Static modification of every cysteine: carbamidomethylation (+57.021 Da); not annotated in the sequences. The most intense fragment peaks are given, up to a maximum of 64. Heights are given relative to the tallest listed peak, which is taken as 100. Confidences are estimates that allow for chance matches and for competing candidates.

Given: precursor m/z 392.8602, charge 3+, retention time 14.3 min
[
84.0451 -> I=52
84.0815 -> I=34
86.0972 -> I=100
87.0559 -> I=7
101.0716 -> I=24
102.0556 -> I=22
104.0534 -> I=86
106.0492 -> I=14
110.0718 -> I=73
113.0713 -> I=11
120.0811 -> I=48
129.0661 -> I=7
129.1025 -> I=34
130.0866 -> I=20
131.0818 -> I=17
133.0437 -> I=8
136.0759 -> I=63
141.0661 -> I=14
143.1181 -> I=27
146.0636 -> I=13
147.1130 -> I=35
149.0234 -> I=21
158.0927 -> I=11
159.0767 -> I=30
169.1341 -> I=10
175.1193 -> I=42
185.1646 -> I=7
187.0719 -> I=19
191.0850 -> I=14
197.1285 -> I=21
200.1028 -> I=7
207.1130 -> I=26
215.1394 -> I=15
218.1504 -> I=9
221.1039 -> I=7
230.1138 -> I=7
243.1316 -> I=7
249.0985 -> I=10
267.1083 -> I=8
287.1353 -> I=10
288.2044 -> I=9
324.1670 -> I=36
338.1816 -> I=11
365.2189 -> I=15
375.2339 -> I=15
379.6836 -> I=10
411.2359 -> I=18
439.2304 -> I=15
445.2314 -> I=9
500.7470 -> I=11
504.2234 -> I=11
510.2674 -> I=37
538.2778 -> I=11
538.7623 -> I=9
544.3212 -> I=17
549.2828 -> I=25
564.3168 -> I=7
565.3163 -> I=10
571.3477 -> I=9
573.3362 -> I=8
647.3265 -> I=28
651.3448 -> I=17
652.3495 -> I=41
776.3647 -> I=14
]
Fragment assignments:
175.12 → y1 +R
338.18 → y2 +Y
439.23 → y3 +T
510.27 → y4 +A
647.33 → y5 +H
324.17 → y5^2+
776.36 → y6 +E
445.23 → y7^2+ +L
159.08 → b2 +TG
158.09 → y1-NH3
379.68 → y6-H2O^2+
500.75 → y8-H2O^2+
141.07 → b2-H2O
131.08 → a2
84.05 → Imm-E-H2O
86.10 → Imm-L/I
102.06 → Imm-E
110.07 → Imm-H
136.08 → Imm-Y
Putative peptide: TGELEHATYR (firm, 99%)
Elemental formula: C50H77N15O18 | Monoisotopic mass: 1175.5571 Da | Bond coverage: 8 of 9 | Measured neutral mass: 1175.559 Da | Residues whose order the peaks leave open: T1-G2

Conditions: Proteolysis was carried out with trypsin. Fragmentation method: HCD.